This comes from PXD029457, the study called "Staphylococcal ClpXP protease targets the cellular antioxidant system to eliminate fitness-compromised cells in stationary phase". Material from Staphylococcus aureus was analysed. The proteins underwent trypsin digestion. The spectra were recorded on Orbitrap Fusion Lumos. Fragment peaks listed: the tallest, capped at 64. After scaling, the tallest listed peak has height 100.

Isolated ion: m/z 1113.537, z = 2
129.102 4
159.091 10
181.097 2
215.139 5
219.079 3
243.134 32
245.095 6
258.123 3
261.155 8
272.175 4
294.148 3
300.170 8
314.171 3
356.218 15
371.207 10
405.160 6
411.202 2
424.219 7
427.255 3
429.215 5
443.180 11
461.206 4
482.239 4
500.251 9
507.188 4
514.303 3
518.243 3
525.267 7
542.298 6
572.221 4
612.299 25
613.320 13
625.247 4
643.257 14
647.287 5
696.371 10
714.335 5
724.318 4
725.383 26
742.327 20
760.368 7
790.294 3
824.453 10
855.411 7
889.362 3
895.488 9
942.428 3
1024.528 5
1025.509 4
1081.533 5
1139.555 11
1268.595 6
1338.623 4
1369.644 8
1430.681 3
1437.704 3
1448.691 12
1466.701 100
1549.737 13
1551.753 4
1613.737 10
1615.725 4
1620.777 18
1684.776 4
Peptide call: LELWAM(ox)PTEDEAVISTYNK [0.99]
Modified residues: oxidation on M6; Molecular formula: C99H152N22O34S; Theoretical neutral mass: 2225.0562 Da; Matched intensity: 81%; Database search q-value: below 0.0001; Protein's organism: Staphylococcus aureus; Order not shown by the fragments: L1-E2, N18-K19
What each peak is:
* 129.10 = y1-18
* 159.09 = immonium W
* 215.14 = a2
* 219.08 = internal-AM(ox)
* 243.13 = b2
* 245.10 = internal-M(ox)P
* 258.12 = internal-WA
* 261.16 = y2
* 272.18 = internal-LW-28
* 300.17 = internal-LW
* 356.22 = b3
* 371.21 = internal-LWA
* 405.16 = internal-WAM(ox)
* 411.20 = internal-ELW-18
* 424.22 = y3
* 429.22 = internal-ELW
* 443.18 = internal-PTED
* 500.25 = internal-ELWA
* 514.30 = a4
* 518.24 = internal-LWAM(ox)
* 525.27 = y4
* 542.30 = b4
* 572.22 = internal-PTEDE
* 612.30 = y5
* 643.26 = internal-PTEDEA
* 696.37 = b6-64
* 725.38 = y6
* 760.37 = b6
* 824.45 = y7
* 895.49 = y8
* 1024.53 = y9
* 1081.53 = p-64^2
* 1139.56 = y10
* 1268.60 = y11
* 1338.62 = b12-64
* 1369.64 = y12
* 1448.69 = y13-18
* 1466.70 = y13
* 1549.74 = y14-64
* 1613.74 = y14
* 1620.78 = y15-64
* 1684.78 = y15